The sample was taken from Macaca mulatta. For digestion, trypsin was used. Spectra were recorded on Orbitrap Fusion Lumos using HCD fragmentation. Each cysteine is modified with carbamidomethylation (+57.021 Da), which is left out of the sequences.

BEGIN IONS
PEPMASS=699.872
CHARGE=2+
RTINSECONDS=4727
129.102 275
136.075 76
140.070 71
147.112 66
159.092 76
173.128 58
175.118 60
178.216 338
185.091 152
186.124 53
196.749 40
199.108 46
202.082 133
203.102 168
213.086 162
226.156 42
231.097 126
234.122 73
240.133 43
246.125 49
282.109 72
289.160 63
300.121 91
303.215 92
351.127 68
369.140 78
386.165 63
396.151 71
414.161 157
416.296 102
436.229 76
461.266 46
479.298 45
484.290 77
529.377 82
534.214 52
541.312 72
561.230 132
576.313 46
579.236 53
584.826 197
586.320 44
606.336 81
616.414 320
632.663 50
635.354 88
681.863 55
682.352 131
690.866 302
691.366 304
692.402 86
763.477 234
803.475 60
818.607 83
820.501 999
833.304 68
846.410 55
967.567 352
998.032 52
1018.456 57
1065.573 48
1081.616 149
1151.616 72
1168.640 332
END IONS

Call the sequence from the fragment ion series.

The 2+ precursor at m/z 699.872 corresponds to a neutral mass of 1397.729 Da.

y series, read from the C-terminus, starting from water plus a proton (19.018):
y1 147.112: +128.094 = K
y2 303.215: +156.103 = R
y3 416.296: +113.081 = L/I
y4 529.377: +113.081 = L/I
y5 616.414: +87.037 = S
y6 763.477: +147.063 = F
y7 820.501: +57.024 = G
y8 967.567: +147.066 = F
y9 1081.616: +114.049 = N
y10 1168.640: +87.024 = S
Between the last y ion and the whole peptide (MH+): 230.10 = a gap, perhaps E + T, or M + V

Reading from the N-terminal end, the b series starts at a proton (1.007):
b2 231.097: +230.090 = a gap, perhaps E + T, or M + V
b(n) 579.236: +348.139 = a stretch that the mass alone does not identify

That gives <230.090>SNFGFSLLRK; these steps do not settle the rest. Leu and Ile weigh the same, so both are written L.

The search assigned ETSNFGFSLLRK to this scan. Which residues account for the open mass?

230.090: ET, 230.090 by calculation
The whole peptide comes to 1397.730 Da, against 1397.729 measured.

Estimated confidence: near certain, 99%
Assignments: 129.102 y1-H2O, 147.112 y1, 202.082 int SN, 203.102 a2, 213.086 b2-H2O, 231.097 b2, 300.121 b3-H2O, 303.215 y2, 414.161 b4-H2O, 416.296 y3, 484.290 y8 2+, 529.377 y4, 541.312 y9 2+, 561.230 b5-H2O, 576.313 y10-NH3 2+, 579.236 b5, 584.826 y10 2+, 616.414 y5, 635.354 y11 2+, 690.866 precursor-H2O 2+, 691.366 precursor-NH3 2+, 763.477 y6, 803.475 y7-NH3, 820.501 y7, 967.567 y8, 1081.616 y9, 1151.616 y10-NH3, 1168.640 y10